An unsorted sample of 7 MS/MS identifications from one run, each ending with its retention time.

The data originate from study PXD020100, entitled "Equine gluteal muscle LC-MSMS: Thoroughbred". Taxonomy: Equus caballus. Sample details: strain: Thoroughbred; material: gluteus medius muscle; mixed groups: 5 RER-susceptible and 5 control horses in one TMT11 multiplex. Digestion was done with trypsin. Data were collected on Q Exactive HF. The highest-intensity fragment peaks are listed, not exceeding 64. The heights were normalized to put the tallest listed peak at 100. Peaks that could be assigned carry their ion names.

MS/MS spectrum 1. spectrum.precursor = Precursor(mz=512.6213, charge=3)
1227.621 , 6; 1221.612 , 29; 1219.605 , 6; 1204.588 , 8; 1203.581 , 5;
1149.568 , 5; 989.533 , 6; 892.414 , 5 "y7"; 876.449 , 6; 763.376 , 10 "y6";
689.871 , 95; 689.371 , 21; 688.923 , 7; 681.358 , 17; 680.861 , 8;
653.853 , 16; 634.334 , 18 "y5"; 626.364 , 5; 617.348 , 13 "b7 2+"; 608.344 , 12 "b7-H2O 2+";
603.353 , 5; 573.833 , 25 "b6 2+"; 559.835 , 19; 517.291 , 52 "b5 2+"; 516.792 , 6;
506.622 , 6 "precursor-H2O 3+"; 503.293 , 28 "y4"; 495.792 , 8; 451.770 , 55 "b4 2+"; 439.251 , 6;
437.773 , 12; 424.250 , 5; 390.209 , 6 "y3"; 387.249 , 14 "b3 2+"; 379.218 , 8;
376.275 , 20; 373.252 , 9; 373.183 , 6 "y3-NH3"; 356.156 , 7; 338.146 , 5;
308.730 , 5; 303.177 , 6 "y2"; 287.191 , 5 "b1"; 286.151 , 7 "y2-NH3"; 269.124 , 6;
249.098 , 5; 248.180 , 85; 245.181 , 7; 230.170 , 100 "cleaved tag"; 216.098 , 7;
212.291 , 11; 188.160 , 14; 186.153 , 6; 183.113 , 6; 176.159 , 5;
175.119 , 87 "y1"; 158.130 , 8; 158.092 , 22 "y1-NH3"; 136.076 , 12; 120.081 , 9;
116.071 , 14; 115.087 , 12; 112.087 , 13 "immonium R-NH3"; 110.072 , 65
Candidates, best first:
* (tmt)-GK(tmt)EEMLSQR (0.99)
RT (min): 40.3

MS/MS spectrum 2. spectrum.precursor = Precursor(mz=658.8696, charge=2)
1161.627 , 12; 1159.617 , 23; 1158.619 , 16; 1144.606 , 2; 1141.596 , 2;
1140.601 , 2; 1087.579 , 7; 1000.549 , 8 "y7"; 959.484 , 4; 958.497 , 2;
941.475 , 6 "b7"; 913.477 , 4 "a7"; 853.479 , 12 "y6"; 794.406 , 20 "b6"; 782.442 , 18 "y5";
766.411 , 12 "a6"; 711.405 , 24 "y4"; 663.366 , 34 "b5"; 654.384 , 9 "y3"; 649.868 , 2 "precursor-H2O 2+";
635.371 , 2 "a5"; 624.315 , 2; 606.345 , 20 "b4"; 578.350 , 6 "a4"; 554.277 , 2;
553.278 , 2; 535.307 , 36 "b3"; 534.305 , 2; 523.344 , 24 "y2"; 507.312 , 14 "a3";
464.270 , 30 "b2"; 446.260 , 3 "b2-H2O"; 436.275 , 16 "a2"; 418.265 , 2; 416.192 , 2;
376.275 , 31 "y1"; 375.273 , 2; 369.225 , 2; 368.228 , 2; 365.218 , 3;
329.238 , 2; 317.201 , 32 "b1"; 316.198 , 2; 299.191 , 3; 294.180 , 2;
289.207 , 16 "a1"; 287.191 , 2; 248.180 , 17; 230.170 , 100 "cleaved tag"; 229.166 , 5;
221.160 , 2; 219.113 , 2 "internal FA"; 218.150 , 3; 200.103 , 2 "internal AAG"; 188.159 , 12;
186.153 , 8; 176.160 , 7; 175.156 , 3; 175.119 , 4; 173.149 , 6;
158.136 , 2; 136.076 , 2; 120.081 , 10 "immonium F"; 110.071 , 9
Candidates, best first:
* (tmt)-SFAAGMFK(tmt) (0.99)
RT (min): 78.0

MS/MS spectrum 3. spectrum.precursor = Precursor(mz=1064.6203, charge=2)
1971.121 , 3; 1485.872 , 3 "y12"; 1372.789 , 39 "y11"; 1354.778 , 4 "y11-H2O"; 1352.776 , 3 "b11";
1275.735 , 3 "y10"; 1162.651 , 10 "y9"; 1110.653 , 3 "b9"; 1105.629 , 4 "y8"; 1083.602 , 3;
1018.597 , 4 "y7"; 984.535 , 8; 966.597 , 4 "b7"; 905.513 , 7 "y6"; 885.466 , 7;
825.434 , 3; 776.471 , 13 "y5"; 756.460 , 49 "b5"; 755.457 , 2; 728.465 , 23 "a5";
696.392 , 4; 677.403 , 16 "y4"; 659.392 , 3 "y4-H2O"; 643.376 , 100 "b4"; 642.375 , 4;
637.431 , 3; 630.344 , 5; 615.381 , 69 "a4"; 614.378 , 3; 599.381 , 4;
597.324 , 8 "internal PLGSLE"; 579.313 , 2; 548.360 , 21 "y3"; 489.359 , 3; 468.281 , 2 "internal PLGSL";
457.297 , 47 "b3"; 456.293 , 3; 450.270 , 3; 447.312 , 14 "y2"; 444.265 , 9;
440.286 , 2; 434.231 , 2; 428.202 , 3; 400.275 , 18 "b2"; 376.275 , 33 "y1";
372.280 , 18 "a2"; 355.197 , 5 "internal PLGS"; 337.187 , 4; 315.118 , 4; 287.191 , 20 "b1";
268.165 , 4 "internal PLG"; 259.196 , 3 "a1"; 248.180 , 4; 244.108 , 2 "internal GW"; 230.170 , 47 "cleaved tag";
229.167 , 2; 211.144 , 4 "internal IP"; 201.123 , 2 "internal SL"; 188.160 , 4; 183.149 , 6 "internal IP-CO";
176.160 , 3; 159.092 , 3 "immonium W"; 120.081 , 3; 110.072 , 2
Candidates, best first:
* (tmt)-GIGWIPLGSLEVETAK(tmt) (0.99)
RT (min): 111.2

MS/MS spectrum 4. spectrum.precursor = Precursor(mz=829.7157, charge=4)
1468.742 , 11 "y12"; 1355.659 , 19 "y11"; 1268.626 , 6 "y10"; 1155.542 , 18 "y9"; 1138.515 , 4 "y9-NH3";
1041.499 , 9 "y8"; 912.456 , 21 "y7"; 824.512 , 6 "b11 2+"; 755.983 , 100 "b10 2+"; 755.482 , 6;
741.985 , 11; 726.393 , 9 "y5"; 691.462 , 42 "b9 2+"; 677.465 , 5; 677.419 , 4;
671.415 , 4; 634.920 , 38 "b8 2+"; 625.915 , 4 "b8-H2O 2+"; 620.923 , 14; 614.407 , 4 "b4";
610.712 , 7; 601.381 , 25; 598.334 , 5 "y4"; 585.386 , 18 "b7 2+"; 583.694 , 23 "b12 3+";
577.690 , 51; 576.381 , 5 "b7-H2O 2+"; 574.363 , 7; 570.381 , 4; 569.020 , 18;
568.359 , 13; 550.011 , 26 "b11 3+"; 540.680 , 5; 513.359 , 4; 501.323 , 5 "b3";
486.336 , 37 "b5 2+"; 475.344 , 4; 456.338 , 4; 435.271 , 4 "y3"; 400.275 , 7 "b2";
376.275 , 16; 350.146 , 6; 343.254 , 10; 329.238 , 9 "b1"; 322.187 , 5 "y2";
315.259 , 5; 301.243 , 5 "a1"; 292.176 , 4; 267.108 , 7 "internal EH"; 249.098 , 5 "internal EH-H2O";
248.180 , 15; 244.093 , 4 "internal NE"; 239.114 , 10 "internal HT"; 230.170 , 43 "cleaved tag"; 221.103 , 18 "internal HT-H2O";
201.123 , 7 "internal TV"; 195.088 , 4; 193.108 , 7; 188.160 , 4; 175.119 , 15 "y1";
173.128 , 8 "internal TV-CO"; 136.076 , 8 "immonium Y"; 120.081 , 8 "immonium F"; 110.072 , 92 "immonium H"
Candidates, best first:
* (tmt)-VATLK(tmt)PTVLEHTVISLNEGEQYLFR (0.99)
RT (min): 101.4

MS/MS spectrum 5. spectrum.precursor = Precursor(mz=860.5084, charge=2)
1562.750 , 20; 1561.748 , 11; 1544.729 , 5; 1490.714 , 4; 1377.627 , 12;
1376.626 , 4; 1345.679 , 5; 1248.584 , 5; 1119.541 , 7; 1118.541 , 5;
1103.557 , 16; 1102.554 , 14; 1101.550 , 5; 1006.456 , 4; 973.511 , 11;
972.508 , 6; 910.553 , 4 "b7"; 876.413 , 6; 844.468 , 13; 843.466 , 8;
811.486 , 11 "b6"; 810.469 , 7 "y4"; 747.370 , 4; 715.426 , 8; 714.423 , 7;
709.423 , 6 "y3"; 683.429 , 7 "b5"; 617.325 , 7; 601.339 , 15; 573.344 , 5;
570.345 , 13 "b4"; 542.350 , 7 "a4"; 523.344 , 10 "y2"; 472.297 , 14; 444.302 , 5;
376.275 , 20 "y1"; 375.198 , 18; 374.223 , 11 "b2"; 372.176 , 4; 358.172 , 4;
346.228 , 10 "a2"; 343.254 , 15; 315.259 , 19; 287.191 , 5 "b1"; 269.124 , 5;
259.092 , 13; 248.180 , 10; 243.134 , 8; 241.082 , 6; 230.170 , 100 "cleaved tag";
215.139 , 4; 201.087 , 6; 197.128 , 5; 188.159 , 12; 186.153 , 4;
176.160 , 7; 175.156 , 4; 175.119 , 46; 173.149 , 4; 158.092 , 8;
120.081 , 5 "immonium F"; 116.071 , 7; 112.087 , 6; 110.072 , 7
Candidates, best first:
* (tmt)-GSPVIQVTWFK(tmt) (0.99)
Probable second peptide in the scan: (tmt)-IEELEEEIEAER, 2+, precursor 859.43. Ions: 175.119 -> y1, 375.198 -> y3, 472.297 -> b2, 601.339 -> b3, 617.325 -> y5, 714.423 -> b4, 843.466 -> b5, 972.508 -> b6, 1101.550 -> b7
RT (min): 96.8

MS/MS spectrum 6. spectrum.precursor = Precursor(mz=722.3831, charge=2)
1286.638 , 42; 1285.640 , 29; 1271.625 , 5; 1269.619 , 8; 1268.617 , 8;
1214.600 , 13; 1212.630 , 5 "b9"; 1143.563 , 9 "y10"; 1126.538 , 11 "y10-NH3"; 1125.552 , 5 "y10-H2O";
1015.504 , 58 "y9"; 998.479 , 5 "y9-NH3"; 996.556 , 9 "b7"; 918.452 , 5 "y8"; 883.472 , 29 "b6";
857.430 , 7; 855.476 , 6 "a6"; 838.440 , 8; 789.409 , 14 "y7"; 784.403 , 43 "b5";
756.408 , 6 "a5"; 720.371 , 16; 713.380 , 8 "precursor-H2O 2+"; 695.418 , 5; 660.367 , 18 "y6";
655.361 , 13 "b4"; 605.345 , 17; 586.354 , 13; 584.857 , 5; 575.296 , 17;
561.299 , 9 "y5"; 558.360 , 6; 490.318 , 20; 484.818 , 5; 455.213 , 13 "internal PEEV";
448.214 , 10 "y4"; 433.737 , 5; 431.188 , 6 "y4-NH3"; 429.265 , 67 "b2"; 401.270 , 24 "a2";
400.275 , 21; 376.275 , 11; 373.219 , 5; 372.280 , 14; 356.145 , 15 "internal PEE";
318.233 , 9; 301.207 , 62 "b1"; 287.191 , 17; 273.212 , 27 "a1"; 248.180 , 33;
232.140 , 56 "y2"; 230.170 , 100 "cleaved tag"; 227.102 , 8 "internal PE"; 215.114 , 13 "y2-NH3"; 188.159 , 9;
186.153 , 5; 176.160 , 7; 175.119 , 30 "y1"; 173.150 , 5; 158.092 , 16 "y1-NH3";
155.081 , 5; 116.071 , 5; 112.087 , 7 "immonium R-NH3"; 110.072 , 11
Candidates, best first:
* (tmt)-AQPEEVISEGR (0.99)
RT (min): 50.7

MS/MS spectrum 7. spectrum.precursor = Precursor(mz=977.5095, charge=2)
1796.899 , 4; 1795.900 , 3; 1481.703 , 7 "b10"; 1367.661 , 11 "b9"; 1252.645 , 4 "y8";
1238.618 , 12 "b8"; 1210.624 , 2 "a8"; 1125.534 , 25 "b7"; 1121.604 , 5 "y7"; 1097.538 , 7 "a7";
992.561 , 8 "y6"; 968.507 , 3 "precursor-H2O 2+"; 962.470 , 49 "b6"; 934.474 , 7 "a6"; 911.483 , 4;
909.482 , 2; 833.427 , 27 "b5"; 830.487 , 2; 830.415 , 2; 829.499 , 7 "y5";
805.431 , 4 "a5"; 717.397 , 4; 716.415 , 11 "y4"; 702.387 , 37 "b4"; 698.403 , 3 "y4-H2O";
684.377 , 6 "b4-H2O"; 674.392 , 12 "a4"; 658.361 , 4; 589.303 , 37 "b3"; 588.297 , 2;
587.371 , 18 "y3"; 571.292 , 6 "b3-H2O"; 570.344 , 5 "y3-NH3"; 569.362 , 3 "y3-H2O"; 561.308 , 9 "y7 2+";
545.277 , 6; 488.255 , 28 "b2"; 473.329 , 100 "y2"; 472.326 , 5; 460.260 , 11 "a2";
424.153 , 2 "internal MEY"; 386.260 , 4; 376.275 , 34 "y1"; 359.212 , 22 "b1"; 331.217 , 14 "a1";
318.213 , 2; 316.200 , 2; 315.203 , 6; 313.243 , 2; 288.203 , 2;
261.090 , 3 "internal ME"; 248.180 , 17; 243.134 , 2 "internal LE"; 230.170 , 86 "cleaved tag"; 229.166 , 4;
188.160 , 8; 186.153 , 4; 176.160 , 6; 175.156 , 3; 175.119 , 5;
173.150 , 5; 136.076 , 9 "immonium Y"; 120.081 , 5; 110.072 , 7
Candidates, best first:
* (tmt)-EETLMEYLENPK(tmt) (0.99)
RT (min): 99.2